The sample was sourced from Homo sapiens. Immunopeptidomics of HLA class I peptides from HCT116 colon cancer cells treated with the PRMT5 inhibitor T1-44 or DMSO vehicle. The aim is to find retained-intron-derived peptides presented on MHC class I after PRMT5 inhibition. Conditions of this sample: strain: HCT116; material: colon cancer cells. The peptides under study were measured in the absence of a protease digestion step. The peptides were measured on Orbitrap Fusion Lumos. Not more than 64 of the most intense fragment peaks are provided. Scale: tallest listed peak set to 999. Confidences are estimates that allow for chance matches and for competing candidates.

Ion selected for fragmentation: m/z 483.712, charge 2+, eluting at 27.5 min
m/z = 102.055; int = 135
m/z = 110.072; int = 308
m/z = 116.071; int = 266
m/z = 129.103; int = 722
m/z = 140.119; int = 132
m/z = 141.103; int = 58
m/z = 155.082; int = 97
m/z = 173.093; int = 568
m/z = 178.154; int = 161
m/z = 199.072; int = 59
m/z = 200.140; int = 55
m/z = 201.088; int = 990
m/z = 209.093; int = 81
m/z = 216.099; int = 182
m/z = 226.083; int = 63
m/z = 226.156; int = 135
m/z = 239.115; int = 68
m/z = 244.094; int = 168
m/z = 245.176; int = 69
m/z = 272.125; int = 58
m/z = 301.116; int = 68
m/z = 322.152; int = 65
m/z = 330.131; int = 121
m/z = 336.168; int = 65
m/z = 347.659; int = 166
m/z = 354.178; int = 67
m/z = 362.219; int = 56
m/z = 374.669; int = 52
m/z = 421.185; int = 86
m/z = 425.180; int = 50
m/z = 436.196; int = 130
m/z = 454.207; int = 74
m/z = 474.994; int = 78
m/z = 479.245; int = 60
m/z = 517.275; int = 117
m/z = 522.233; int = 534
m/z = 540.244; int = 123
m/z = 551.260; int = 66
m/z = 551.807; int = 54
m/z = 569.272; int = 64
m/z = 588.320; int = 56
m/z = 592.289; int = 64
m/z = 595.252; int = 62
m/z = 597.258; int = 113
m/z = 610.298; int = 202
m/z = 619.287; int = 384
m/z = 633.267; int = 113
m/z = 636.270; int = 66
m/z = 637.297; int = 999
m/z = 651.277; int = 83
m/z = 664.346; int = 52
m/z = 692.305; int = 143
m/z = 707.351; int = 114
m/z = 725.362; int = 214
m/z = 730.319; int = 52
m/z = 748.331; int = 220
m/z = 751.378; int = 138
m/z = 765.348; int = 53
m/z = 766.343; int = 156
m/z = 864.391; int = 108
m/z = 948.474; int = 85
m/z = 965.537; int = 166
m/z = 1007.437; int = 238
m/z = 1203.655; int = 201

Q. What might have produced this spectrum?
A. AEEPGEHTP
Match probability: 0.99

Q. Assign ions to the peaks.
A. 102.06 -> immonium E; 110.07 -> immonium H; 116.07 -> y1; 155.08 -> int(PG); 173.09 -> a2; 201.09 -> b2; 239.12 -> int(HT); 330.13 -> b3; 336.17 -> y3-H2O; 354.18 -> y3; 374.67 -> y7-H2O++; 421.19 -> int(PGEH); 425.18 -> int(GEHT); 522.23 -> y5-H2O; 540.24 -> y5; 619.29 -> y6-H2O; 637.30 -> y6; 748.33 -> y7-H2O; 766.34 -> y7

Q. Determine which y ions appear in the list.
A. y1, y3, y5, y6 and y7.

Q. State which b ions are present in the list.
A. b2 and b3.